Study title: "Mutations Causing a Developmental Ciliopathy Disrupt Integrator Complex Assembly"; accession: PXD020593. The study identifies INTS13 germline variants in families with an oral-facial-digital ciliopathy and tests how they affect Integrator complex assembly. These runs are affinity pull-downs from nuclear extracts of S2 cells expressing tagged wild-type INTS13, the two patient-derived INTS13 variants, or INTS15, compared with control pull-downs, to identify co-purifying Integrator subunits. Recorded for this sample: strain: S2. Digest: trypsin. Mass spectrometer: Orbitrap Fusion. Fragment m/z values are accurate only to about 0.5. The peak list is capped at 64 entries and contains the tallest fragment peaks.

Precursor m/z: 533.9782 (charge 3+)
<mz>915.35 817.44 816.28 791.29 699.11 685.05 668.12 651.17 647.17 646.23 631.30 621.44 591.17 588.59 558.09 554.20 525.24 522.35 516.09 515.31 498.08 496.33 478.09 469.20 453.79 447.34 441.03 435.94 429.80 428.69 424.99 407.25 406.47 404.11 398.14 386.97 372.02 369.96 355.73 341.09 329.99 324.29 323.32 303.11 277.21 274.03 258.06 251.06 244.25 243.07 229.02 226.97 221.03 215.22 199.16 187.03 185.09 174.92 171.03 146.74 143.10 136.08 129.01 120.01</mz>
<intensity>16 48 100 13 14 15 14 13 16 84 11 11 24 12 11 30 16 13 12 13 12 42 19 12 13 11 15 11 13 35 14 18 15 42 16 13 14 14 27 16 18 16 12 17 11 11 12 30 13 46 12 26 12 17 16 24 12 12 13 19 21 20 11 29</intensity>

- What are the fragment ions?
  y2-17 = 243.07, b3 = 329.99, y4 = 404.11, y6 = 646.23, y6 13C = 647.17, y8 = 816.28, y8 13C = 817.44, y9 = 915.35

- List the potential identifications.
    ESILELVGLLEGSLK [98%]